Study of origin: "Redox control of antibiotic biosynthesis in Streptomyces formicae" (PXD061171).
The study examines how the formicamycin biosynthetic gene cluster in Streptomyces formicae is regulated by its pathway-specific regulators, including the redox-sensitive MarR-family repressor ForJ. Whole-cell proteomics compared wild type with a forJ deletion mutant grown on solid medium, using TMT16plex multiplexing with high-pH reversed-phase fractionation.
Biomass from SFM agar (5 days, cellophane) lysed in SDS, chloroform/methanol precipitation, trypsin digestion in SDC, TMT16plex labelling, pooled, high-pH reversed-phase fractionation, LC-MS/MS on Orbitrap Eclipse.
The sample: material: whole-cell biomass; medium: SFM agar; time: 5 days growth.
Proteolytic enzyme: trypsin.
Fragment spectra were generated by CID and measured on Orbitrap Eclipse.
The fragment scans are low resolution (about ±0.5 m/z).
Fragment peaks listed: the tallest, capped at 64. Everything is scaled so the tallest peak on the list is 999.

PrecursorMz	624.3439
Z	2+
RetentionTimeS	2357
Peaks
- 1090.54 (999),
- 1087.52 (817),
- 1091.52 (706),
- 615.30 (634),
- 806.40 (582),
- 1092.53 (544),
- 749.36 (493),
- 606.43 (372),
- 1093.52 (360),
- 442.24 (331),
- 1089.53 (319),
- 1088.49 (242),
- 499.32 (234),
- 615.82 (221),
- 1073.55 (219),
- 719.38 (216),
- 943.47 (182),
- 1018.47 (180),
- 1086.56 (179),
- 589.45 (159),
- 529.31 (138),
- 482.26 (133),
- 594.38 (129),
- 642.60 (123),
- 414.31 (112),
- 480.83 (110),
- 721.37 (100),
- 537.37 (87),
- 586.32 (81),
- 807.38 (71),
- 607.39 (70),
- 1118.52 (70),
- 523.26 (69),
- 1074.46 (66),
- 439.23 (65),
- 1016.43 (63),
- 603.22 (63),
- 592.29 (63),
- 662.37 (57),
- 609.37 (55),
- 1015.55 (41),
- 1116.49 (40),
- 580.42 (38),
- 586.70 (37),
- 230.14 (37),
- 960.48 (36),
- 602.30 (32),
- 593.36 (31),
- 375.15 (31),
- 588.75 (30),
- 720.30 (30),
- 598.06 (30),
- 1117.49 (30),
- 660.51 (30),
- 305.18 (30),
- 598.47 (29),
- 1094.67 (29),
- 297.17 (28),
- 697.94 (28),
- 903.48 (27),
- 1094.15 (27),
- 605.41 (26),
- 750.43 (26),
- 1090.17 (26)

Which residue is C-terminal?
The residue is arginine (R).

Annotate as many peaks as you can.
{"y5": 499.32, "y6 +Y": 662.37, "y7 +G": 719.38, "y8 +S": 806.40, "b1 +(tmtpro)-H": 442.24, "b2 +S": 529.31, "b3 +G": 586.32, "b4 +Y": 749.36, "b6 +PG": 903.48, "b7 +G": 960.48, "b7++": 480.83, "b8 +L": 1073.55, "b8++": 537.37, "y5-NH3": 482.26, "b7-NH3": 943.47, "a1": 414.31, "a4": 721.37, "precursor-H2O++": 615.30, "y7 isotope": 720.30, "b4 isotope": 750.43, "y8 isotope": 807.38, "b8 isotope": 1074.46}

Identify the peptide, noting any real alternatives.
(tmtpro)-HSGYPGGLR (almost certain)

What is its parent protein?
Large ribosomal subunit protein uL13 (rplM, A0A291QEI3), residues 77 to 85.

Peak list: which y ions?
y5, y6, y7 and y8.

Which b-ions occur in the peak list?
b1, b2, b3, b4, b6, b7 and b8.

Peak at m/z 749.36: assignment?
Peak at m/z 749.36, assigned b4: the first 4 residues (HSGY), charge 1+.